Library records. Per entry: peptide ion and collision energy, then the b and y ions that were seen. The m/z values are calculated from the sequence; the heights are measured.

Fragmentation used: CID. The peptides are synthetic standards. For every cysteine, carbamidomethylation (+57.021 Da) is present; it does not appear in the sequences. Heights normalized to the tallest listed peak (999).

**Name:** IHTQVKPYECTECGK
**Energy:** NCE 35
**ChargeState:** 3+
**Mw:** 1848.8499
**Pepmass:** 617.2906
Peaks
mz=204.134; i=9; annotation=y2 | mz=247.107; i=3; annotation=y4++ |
mz=251.150; i=290; annotation=b2 | mz=290.166; i=77; annotation=b5++ |
mz=352.198; i=31; annotation=b3 | mz=354.214; i=3; annotation=b6++ |
mz=364.165; i=39; annotation=y3 | mz=377.647; i=8; annotation=y6++ |
mz=442.168; i=6; annotation=y7++ | mz=480.257; i=19; annotation=b4 |
mz=484.272; i=8; annotation=b8++ | mz=493.208; i=21; annotation=y4 |
mz=523.700; i=8; annotation=y8++ | mz=548.793; i=12; annotation=b9++ |
mz=572.226; i=165; annotation=y9++ | mz=594.255; i=53; annotation=y5 |
mz=628.808; i=5; annotation=b10++ | mz=636.273; i=52; annotation=y10++ |
mz=679.332; i=5; annotation=b11++ | mz=685.808; i=41; annotation=y11++ |
mz=707.420; i=21; annotation=b6 | mz=743.853; i=22; annotation=b12++ |
mz=749.837; i=215; annotation=y12++ | mz=754.286; i=59; annotation=y6 |
mz=800.361; i=999; annotation=y13++ | mz=804.473; i=5; annotation=b7 |
mz=852.379; i=44; annotation=b14++ | mz=883.328; i=34; annotation=y7 |
mz=967.536; i=1; annotation=b8 | mz=1046.392; i=18; annotation=y8 |
mz=1096.579; i=8; annotation=b9 | mz=1143.445; i=73; annotation=y9 |
mz=1256.609; i=1; annotation=b10 | mz=1271.539; i=4; annotation=y10 |
mz=1370.608; i=3; annotation=y11

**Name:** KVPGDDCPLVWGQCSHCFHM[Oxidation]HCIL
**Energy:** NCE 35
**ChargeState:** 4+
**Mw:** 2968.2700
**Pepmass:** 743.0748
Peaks
mz=228.171; i=21; annotation=b2 | mz=245.186; i=9; annotation=y2 |
mz=249.140; i=1; annotation=b5++ | mz=276.128; i=4; annotation=y6+++ |
mz=306.653; i=1; annotation=b6++ | mz=325.151; i=4; annotation=y7+++ |
mz=325.223; i=4; annotation=b3 | mz=345.159; i=2; annotation=y5++ |
mz=378.494; i=6; annotation=y8+++ | mz=382.245; i=6; annotation=b4 |
mz=386.668; i=17; annotation=b7++ | mz=405.217; i=8; annotation=y3 |
mz=424.181; i=4; annotation=y9+++ | mz=435.195; i=30; annotation=b8++ |
mz=453.191; i=5; annotation=y10+++ | mz=487.223; i=9; annotation=y7++ |
mz=491.737; i=72; annotation=b9++ | mz=497.272; i=16; annotation=b5 |
mz=506.535; i=7; annotation=y11+++ | mz=541.271; i=111; annotation=b10++ |
mz=542.276; i=39; annotation=y4 | mz=549.221; i=15; annotation=y12+++ |
mz=567.238; i=8; annotation=y8++ | mz=568.228; i=20; annotation=y13+++ |
mz=612.299; i=57; annotation=b6 | mz=630.255; i=193; annotation=y14+++ |
mz=634.311; i=91; annotation=b11++ | mz=635.768; i=24; annotation=y9++ |
mz=662.821; i=32; annotation=b12++ | mz=663.278; i=87; annotation=y15+++ |
mz=666.287; i=17; annotation=b17+++ | mz=679.284; i=53; annotation=y10++ |
mz=689.311; i=19; annotation=y5 | mz=700.972; i=17; annotation=y16+++ |
mz=715.310; i=40; annotation=b18+++ | mz=733.323; i=96; annotation=y17+++ |
mz=759.299; i=20; annotation=y11++ | mz=772.329; i=92; annotation=b7 |
mz=786.667; i=44; annotation=y18+++ | mz=823.328; i=47; annotation=y12++ |
mz=825.009; i=24; annotation=y19+++ | mz=826.370; i=30; annotation=y6 |
mz=850.382; i=12; annotation=b15++ | mz=851.839; i=313; annotation=y13++ |
mz=855.694; i=51; annotation=b21+++ | mz=863.351; i=14; annotation=y20+++ |
mz=869.382; i=9; annotation=b8 | mz=882.359; i=24; annotation=y21+++ |
mz=909.038; i=154; annotation=b22+++ | mz=914.709; i=999; annotation=y22+++ |
mz=944.879; i=764; annotation=y14++ | mz=946.732; i=87; annotation=b23+++ |
mz=947.732; i=285; annotation=y23+++ | mz=973.438; i=29; annotation=y7 |
mz=982.466; i=137; annotation=b9 | mz=994.413; i=300; annotation=y15++ |
mz=998.927; i=18; annotation=b17++ | mz=1072.461; i=4; annotation=b18++ |
mz=1081.535; i=98; annotation=b10 | mz=1099.481; i=64; annotation=y17++ |
mz=1133.469; i=3; annotation=y8 | mz=1179.496; i=30; annotation=y18++ |
mz=1214.508; i=2; annotation=b20++ | mz=1237.010; i=5; annotation=y19++ |
mz=1267.614; i=5; annotation=b11 | mz=1270.528; i=1; annotation=y9 |
mz=1294.523; i=2; annotation=y20++ | mz=1323.034; i=1; annotation=y21++ |
mz=1324.635; i=3; annotation=b12 | mz=1357.560; i=5; annotation=y10 |
mz=1419.595; i=1; annotation=b23++ | mz=1836.816; i=1; annotation=b16 |
mz=1987.818; i=1; annotation=y15

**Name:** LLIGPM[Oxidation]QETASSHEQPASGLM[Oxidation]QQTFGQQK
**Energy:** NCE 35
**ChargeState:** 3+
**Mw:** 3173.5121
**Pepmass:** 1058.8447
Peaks
mz=304.164; i=6; annotation=y5++ | mz=340.259; i=10; annotation=b3 |
mz=397.281; i=17; annotation=b4 | mz=403.230; i=8; annotation=y3 |
mz=460.251; i=97; annotation=y4 | mz=494.334; i=2; annotation=b5 |
mz=556.264; i=33; annotation=y9++ | mz=607.320; i=77; annotation=y5 |
mz=612.806; i=21; annotation=y10++ | mz=641.316; i=23; annotation=y11++ |
mz=641.369; i=23; annotation=b6 | mz=684.832; i=45; annotation=y12++ |
mz=691.343; i=31; annotation=b13++ | mz=708.367; i=95; annotation=y6 |
mz=720.351; i=10; annotation=y13++ | mz=768.877; i=556; annotation=y14++ |
mz=769.428; i=556; annotation=b7 | mz=819.893; i=46; annotation=b15++ |
mz=832.907; i=39; annotation=y15++ | mz=836.426; i=46; annotation=y7 |
mz=868.420; i=23; annotation=b16++ | mz=897.428; i=36; annotation=y16++ |
mz=898.470; i=62; annotation=b8 | mz=903.938; i=41; annotation=b17++ |
mz=947.454; i=87; annotation=b18++ | mz=964.485; i=67; annotation=y8 |
mz=965.957; i=225; annotation=y17++ | mz=975.965; i=36; annotation=b19++ |
mz=999.518; i=60; annotation=b9 | mz=1009.473; i=75; annotation=y18++ |
mz=1032.507; i=192; annotation=b20++ | mz=1070.555; i=33; annotation=b10 |
mz=1088.508; i=36; annotation=y20++ | mz=1106.025; i=26; annotation=b21++ |
mz=1111.520; i=111; annotation=y9 | mz=1139.032; i=179; annotation=y21++ |
mz=1157.587; i=11; annotation=b11 | mz=1170.054; i=21; annotation=b22++ |
mz=1203.553; i=116; annotation=y22++ | mz=1224.604; i=10; annotation=y10 |
mz=1234.083; i=40; annotation=b23++ | mz=1244.619; i=25; annotation=b12 |
mz=1267.582; i=94; annotation=y23++ | mz=1281.626; i=153; annotation=y11 |
mz=1284.607; i=54; annotation=b24++ | mz=1341.100; i=19; annotation=y24++ |
mz=1358.141; i=111; annotation=b25++ | mz=1368.658; i=112; annotation=y12 |
mz=1381.678; i=31; annotation=b13 | mz=1386.652; i=242; annotation=b26++ |
mz=1389.626; i=368; annotation=y25++ | mz=1418.137; i=999; annotation=y26++ |
mz=1439.695; i=18; annotation=y13 | mz=1450.681; i=35; annotation=b27++ |
mz=1474.679; i=200; annotation=y27++ | mz=1510.721; i=27; annotation=b14 |
mz=1536.748; i=162; annotation=y14 | mz=1638.779; i=62; annotation=b15 |
mz=1664.806; i=9; annotation=y15 | mz=1793.849; i=1; annotation=y16 |
mz=1806.869; i=14; annotation=b17 | mz=1893.901; i=2; annotation=b18

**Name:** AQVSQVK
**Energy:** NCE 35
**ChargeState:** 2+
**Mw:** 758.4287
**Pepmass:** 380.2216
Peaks
mz=147.113; i=35; annotation=y1 | mz=200.103; i=472; annotation=b2 |
mz=231.140; i=3; annotation=y4++ | mz=246.181; i=27; annotation=y2 |
mz=299.171; i=145; annotation=b3 | mz=344.703; i=54; annotation=y6++ |
mz=374.240; i=65; annotation=y3 | mz=386.203; i=5; annotation=b4 |
mz=461.272; i=344; annotation=y4 | mz=514.262; i=21; annotation=b5 |
mz=560.340; i=999; annotation=y5 | mz=613.330; i=40; annotation=b6 |
mz=688.399; i=3; annotation=y6

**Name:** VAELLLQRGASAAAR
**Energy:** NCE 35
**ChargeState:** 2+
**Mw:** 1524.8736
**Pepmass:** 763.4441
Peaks
mz=246.156; i=9; annotation=y2 | mz=300.155; i=122; annotation=b3 |
mz=302.164; i=4; annotation=y7++ | mz=317.193; i=43; annotation=y3 |
mz=380.215; i=3; annotation=y8++ | mz=388.230; i=35; annotation=y4 |
mz=413.239; i=81; annotation=b4 | mz=444.244; i=21; annotation=y9++ |
mz=475.262; i=91; annotation=y5 | mz=490.798; i=11; annotation=b9++ |
mz=500.786; i=33; annotation=y10++ | mz=526.317; i=107; annotation=b10++ |
mz=526.324; i=107; annotation=b5 | mz=546.299; i=51; annotation=y6 |
mz=557.328; i=60; annotation=y11++ | mz=569.833; i=9; annotation=b11++ |
mz=603.321; i=521; annotation=y7 | mz=605.351; i=65; annotation=b12++ |
mz=613.870; i=999; annotation=y12++ | mz=639.408; i=50; annotation=b6 |
mz=640.870; i=27; annotation=b13++ | mz=676.388; i=5; annotation=b14++ |
mz=678.391; i=53; annotation=y13++ | mz=713.910; i=43; annotation=y14++ |
mz=767.466; i=14; annotation=b7 | mz=887.481; i=27; annotation=y9 |
mz=923.567; i=160; annotation=b8 | mz=980.589; i=46; annotation=b9 |
mz=1000.565; i=30; annotation=y10 | mz=1051.626; i=126; annotation=b10 |
mz=1113.649; i=8; annotation=y11 | mz=1138.658; i=49; annotation=b11 |
mz=1209.695; i=171; annotation=b12 | mz=1226.733; i=5; annotation=y12 |
mz=1280.732; i=110; annotation=b13 | mz=1351.769; i=346; annotation=b14 |
mz=1355.775; i=5; annotation=y13

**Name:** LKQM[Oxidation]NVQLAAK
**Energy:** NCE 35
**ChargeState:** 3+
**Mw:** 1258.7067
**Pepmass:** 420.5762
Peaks
mz=147.113; i=29; annotation=y1 | mz=201.639; i=12; annotation=y4++ |
mz=218.150; i=55; annotation=y2 | mz=242.186; i=98; annotation=b2 |
mz=259.144; i=17; annotation=b4++ | mz=265.668; i=30; annotation=y5++ |
mz=289.187; i=138; annotation=y3 | mz=315.203; i=78; annotation=y6++ |
mz=316.165; i=88; annotation=b5++ | mz=365.699; i=417; annotation=b6++ |
mz=370.245; i=23; annotation=b3 | mz=372.224; i=42; annotation=y7++ |
mz=402.271; i=466; annotation=y4 | mz=429.729; i=44; annotation=b7++ |
mz=445.742; i=47; annotation=y8++ | mz=486.271; i=37; annotation=b8++ |
mz=509.771; i=267; annotation=y9++ | mz=517.280; i=47; annotation=b4 |
mz=521.789; i=39; annotation=b9++ | mz=530.330; i=999; annotation=y5 |
mz=557.308; i=33; annotation=b10++ | mz=573.819; i=440; annotation=y10++ |
mz=629.398; i=59; annotation=y6 | mz=631.323; i=85; annotation=b5 |
mz=730.392; i=44; annotation=b6 | mz=743.441; i=28; annotation=y7 |
mz=858.450; i=11; annotation=b7 | mz=890.476; i=2; annotation=y8

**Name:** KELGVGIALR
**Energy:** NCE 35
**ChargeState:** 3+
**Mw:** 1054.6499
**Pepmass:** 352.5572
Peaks
mz=175.119; i=79; annotation=y1 | mz=180.124; i=85; annotation=y3++ |
mz=186.118; i=4; annotation=b3++ | mz=214.629; i=4; annotation=b4++ |
mz=236.666; i=166; annotation=y4++ | mz=258.145; i=12; annotation=b2 |
mz=264.163; i=43; annotation=b5++ | mz=265.176; i=433; annotation=y5++ |
mz=288.203; i=249; annotation=y2 | mz=292.674; i=94; annotation=b6++ |
mz=314.711; i=24; annotation=y6++ | mz=343.221; i=115; annotation=y7++ |
mz=349.216; i=1; annotation=b7++ | mz=359.240; i=999; annotation=y3 |
mz=371.229; i=89; annotation=b3 | mz=384.734; i=315; annotation=b8++ |
mz=399.763; i=16; annotation=y8++ | mz=428.250; i=145; annotation=b4 |
mz=441.276; i=41; annotation=b9++ | mz=464.285; i=26; annotation=y9++ |
mz=472.324; i=84; annotation=y4 | mz=527.319; i=357; annotation=b5 |
mz=529.346; i=183; annotation=y5 | mz=584.340; i=352; annotation=b6 |
mz=697.424; i=59; annotation=b7 | mz=768.461; i=2; annotation=b8

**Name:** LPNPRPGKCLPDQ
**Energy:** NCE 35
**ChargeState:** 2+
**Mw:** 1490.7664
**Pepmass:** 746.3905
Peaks
mz=211.144; i=4; annotation=b2 | mz=262.103; i=40; annotation=y2 |
mz=325.187; i=31; annotation=b3 | mz=338.200; i=1; annotation=b6++ |
mz=359.156; i=364; annotation=y3 | mz=409.197; i=1; annotation=y7++ |
mz=422.240; i=9; annotation=b4 | mz=457.724; i=21; annotation=y8++ |
mz=472.240; i=90; annotation=y4 | mz=510.774; i=69; annotation=b9++ |
mz=535.774; i=25; annotation=y9++ | mz=567.316; i=117; annotation=b10++ |
mz=578.341; i=230; annotation=b5 | mz=584.301; i=220; annotation=y10++ |
mz=615.842; i=66; annotation=b11++ | mz=632.271; i=111; annotation=y5 |
mz=641.322; i=235; annotation=y11++ | mz=673.356; i=999; annotation=b12++ |
mz=675.394; i=24; annotation=b6 | mz=689.848; i=530; annotation=y12++ |
mz=732.415; i=23; annotation=b7 | mz=760.366; i=14; annotation=y6 |
mz=817.387; i=3; annotation=y7 | mz=860.510; i=181; annotation=b8 |
mz=914.440; i=219; annotation=y8 | mz=1020.541; i=79; annotation=b9 |
mz=1070.541; i=14; annotation=y9 | mz=1133.625; i=802; annotation=b10 |
mz=1167.594; i=246; annotation=y10 | mz=1230.678; i=4; annotation=b11 |
mz=1281.637; i=81; annotation=y11 | mz=1345.704; i=49; annotation=b12 |
mz=1378.690; i=4; annotation=y12

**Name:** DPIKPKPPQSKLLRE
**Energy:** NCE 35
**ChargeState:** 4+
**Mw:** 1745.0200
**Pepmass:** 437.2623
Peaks
mz=148.060; i=63; annotation=y1 | mz=209.126; i=11; annotation=y3++ |
mz=213.087; i=73; annotation=b2 | mz=220.146; i=3; annotation=y5+++ |
mz=227.143; i=30; annotation=b6+++ | mz=249.157; i=7; annotation=y6+++ |
mz=265.668; i=131; annotation=y4++ | mz=276.163; i=9; annotation=b5++ |
mz=304.162; i=35; annotation=y2 | mz=324.194; i=18; annotation=y8+++ |
mz=326.171; i=62; annotation=b3 | mz=329.716; i=21; annotation=y5++ |
mz=340.211; i=53; annotation=b6++ | mz=356.545; i=620; annotation=y9+++ |
mz=373.232; i=53; annotation=y6++ | mz=388.737; i=82; annotation=b7++ |
mz=399.243; i=152; annotation=y10+++ | mz=406.240; i=68; annotation=b11+++ |
mz=417.246; i=225; annotation=y3 | mz=431.594; i=21; annotation=y11+++ |
mz=437.261; i=1; annotation=y7++ | mz=437.263; i=1; annotation=b8++ |
mz=443.934; i=29; annotation=b12+++ | mz=454.266; i=26; annotation=b4 |
mz=474.293; i=438; annotation=y12+++ | mz=485.788; i=391; annotation=y8++ |
mz=501.293; i=140; annotation=b9++ | mz=530.330; i=203; annotation=y4 |
mz=534.314; i=999; annotation=y9++ | mz=544.809; i=575; annotation=b10++ |
mz=551.319; i=74; annotation=b5 | mz=598.362; i=57; annotation=y10++ |
mz=608.856; i=69; annotation=b11++ | mz=646.888; i=332; annotation=y11++ |
mz=658.425; i=39; annotation=y5 | mz=665.398; i=3; annotation=b12++ |
mz=679.414; i=50; annotation=b6 | mz=710.935; i=18; annotation=y12++ |
mz=745.457; i=34; annotation=y6 | mz=767.477; i=1; annotation=y13++ |
mz=776.466; i=4; annotation=b7 | mz=873.515; i=2; annotation=y7 |
mz=873.519; i=2; annotation=b8 | mz=970.568; i=4; annotation=y8 |
mz=1001.578; i=1; annotation=b9 | mz=1067.621; i=12; annotation=y9

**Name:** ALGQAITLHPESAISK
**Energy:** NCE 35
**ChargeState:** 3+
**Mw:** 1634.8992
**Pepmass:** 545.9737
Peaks
mz=185.128; i=45; annotation=b2 | mz=209.637; i=1; annotation=y4++ |
mz=234.145; i=1; annotation=y2 | mz=242.150; i=8; annotation=b3 |
mz=253.153; i=1; annotation=y5++ | mz=317.674; i=1; annotation=y6++ |
mz=347.229; i=1; annotation=y3 | mz=366.200; i=9; annotation=y7++ |
mz=370.208; i=27; annotation=b4 | mz=418.266; i=1; annotation=y4 |
mz=434.730; i=46; annotation=y8++ | mz=441.246; i=21; annotation=b5 |
mz=453.264; i=4; annotation=b9++ | mz=491.272; i=19; annotation=y9++ |
mz=501.790; i=1; annotation=b10++ | mz=505.298; i=5; annotation=y5 |
mz=541.796; i=1; annotation=y10++ | mz=554.330; i=7; annotation=b6 |
mz=566.311; i=3; annotation=b11++ | mz=598.338; i=126; annotation=y11++ |
mz=633.856; i=236; annotation=y12++ | mz=634.341; i=236; annotation=y6 |
mz=645.346; i=1; annotation=b13++ | mz=655.377; i=5; annotation=b7 |
mz=697.886; i=48; annotation=y13++ | mz=726.396; i=999; annotation=y14++ |
mz=731.393; i=31; annotation=y7 | mz=745.404; i=2; annotation=b15++ |
mz=768.461; i=4; annotation=b8 | mz=782.938; i=6; annotation=y15++ |
mz=868.452; i=6; annotation=y8 | mz=905.520; i=3; annotation=b9 |
mz=981.536; i=1; annotation=y9 | mz=1082.584; i=2; annotation=y10 |
mz=1218.648; i=1; annotation=b12

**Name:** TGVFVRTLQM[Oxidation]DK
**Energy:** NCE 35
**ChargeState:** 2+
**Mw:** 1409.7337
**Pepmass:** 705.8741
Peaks
mz=258.145; i=204; annotation=b3 | mz=262.140; i=170; annotation=y2 |
mz=376.186; i=8; annotation=y6++ | mz=381.219; i=29; annotation=b7++ |
mz=405.213; i=206; annotation=b4 | mz=409.175; i=421; annotation=y3 |
mz=454.237; i=49; annotation=y7++ | mz=504.282; i=234; annotation=b5 |
mz=537.234; i=152; annotation=y4 | mz=575.308; i=115; annotation=b10++ |
mz=577.305; i=565; annotation=y9++ | mz=626.840; i=193; annotation=y10++ |
mz=632.821; i=178; annotation=b11++ | mz=650.318; i=194; annotation=y5 |
mz=660.383; i=463; annotation=b6 | mz=751.365; i=294; annotation=y6 |
mz=761.430; i=229; annotation=b7 | mz=874.515; i=690; annotation=b8 |
mz=907.467; i=390; annotation=y7 | mz=1002.573; i=999; annotation=b9 |
mz=1006.535; i=290; annotation=y8 | mz=1149.609; i=313; annotation=b10 |
mz=1153.603; i=185; annotation=y9 | mz=1252.672; i=7; annotation=y10 |
mz=1264.635; i=840; annotation=b11 | mz=1309.693; i=10; annotation=y11

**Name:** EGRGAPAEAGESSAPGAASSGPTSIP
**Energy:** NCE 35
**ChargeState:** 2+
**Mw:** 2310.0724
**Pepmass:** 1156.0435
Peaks
mz=343.172; i=6; annotation=b3 | mz=400.194; i=11; annotation=b4 |
mz=471.231; i=88; annotation=b5 | mz=514.287; i=10; annotation=y5 |
mz=568.284; i=6; annotation=b6 | mz=571.309; i=11; annotation=y6 |
mz=600.268; i=7; annotation=b13++ | mz=639.321; i=43; annotation=b7 |
mz=658.341; i=11; annotation=y7 | mz=684.313; i=14; annotation=b15++ |
mz=712.824; i=1; annotation=b16++ | mz=745.373; i=41; annotation=y8 |
mz=768.363; i=93; annotation=b8 | mz=783.861; i=8; annotation=b18++ |
mz=816.410; i=15; annotation=y9 | mz=827.377; i=10; annotation=b19++ |
mz=839.401; i=82; annotation=b9 | mz=870.893; i=7; annotation=b20++ |
mz=887.447; i=8; annotation=y10 | mz=896.422; i=44; annotation=b10 |
mz=899.404; i=26; annotation=b21++ | mz=944.468; i=31; annotation=y11 |
mz=947.930; i=12; annotation=b22++ | mz=998.454; i=139; annotation=b23++ |
mz=1025.465; i=147; annotation=b11 | mz=1041.521; i=906; annotation=y12 |
mz=1041.970; i=906; annotation=b24++ | mz=1063.011; i=61; annotation=y24++ |
mz=1091.522; i=113; annotation=y25++ | mz=1112.497; i=139; annotation=b12 |
mz=1112.558; i=139; annotation=y13 | mz=1199.529; i=121; annotation=b13 |
mz=1199.590; i=121; annotation=y14 | mz=1270.566; i=999; annotation=b14 |
mz=1286.622; i=48; annotation=y15 | mz=1367.619; i=21; annotation=b15 |
mz=1415.665; i=6; annotation=y16 | mz=1424.640; i=25; annotation=b16 |
mz=1472.686; i=50; annotation=y17 | mz=1495.677; i=115; annotation=b17 |
mz=1543.724; i=52; annotation=y18 | mz=1566.714; i=174; annotation=b18 |
mz=1653.746; i=63; annotation=b19 | mz=1672.766; i=24; annotation=y19 |
mz=1740.778; i=68; annotation=b20 | mz=1743.803; i=3; annotation=y20 |
mz=1797.800; i=47; annotation=b21 | mz=1840.856; i=78; annotation=y21 |
mz=1968.915; i=11; annotation=y23

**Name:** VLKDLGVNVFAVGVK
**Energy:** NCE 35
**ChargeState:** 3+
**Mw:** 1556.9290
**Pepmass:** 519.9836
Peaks
mz=147.113; i=4; annotation=y1 | mz=171.131; i=1; annotation=b3++ |
mz=213.160; i=63; annotation=b2 | mz=246.181; i=13; annotation=y2 |
mz=285.186; i=3; annotation=b5++ | mz=303.203; i=78; annotation=y3 |
mz=310.692; i=51; annotation=y6++ | mz=313.697; i=11; annotation=b6++ |
mz=341.255; i=32; annotation=b3 | mz=360.226; i=45; annotation=y7++ |
mz=363.231; i=76; annotation=b7++ | mz=402.271; i=92; annotation=y4 |
mz=417.248; i=174; annotation=y8++ | mz=420.253; i=206; annotation=b8++ |
mz=456.282; i=66; annotation=b4 | mz=466.782; i=19; annotation=y9++ |
mz=469.787; i=509; annotation=b9++ | mz=473.308; i=311; annotation=y5 |
mz=495.293; i=22; annotation=y10++ | mz=543.321; i=40; annotation=b10++ |
mz=551.835; i=5; annotation=y11++ | mz=569.366; i=48; annotation=b5 |
mz=578.840; i=62; annotation=b11++ | mz=609.348; i=23; annotation=y12++ |
mz=620.377; i=999; annotation=y6 | mz=626.387; i=71; annotation=b6 |
mz=628.374; i=54; annotation=b12++ | mz=656.885; i=46; annotation=b13++ |
mz=673.396; i=482; annotation=y13++ | mz=706.419; i=24; annotation=b14++ |
mz=719.445; i=172; annotation=y7 | mz=725.456; i=216; annotation=b7 |
mz=729.938; i=38; annotation=y14++ | mz=833.488; i=141; annotation=y8 |
mz=839.499; i=185; annotation=b8 | mz=938.567; i=37; annotation=b9 |
mz=989.578; i=1; annotation=y10 | mz=1102.662; i=1; annotation=y11 |
mz=1156.672; i=7; annotation=b11 | mz=1312.762; i=1; annotation=b13

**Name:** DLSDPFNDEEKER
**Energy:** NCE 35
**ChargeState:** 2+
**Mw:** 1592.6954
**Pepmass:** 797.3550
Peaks
mz=229.118; i=6; annotation=b2 | mz=304.162; i=10; annotation=y2 |
mz=316.150; i=7; annotation=b3 | mz=403.188; i=1; annotation=y6++ |
mz=431.177; i=15; annotation=b4 | mz=432.257; i=43; annotation=y3 |
mz=460.209; i=11; annotation=y7++ | mz=528.230; i=4; annotation=b5 |
mz=533.744; i=25; annotation=y8++ | mz=561.299; i=30; annotation=y4 |
mz=582.270; i=999; annotation=y9++ | mz=639.784; i=66; annotation=y10++ |
mz=645.778; i=1; annotation=b11++ | mz=675.298; i=13; annotation=b6 |
mz=683.299; i=131; annotation=y11++ | mz=690.342; i=73; annotation=y5 |
mz=710.299; i=2; annotation=b12++ | mz=739.842; i=218; annotation=y12++ |
mz=789.341; i=47; annotation=b7 | mz=805.369; i=38; annotation=y6 |
mz=904.368; i=18; annotation=b8 | mz=919.412; i=83; annotation=y7 |
mz=1033.411; i=11; annotation=b9 | mz=1066.480; i=31; annotation=y8 |
mz=1162.453; i=14; annotation=b10 | mz=1163.533; i=216; annotation=y9 |
mz=1278.560; i=17; annotation=y10 | mz=1290.548; i=2; annotation=b11 |
mz=1365.592; i=17; annotation=y11 | mz=1419.591; i=13; annotation=b12 |
mz=1478.676; i=1; annotation=y12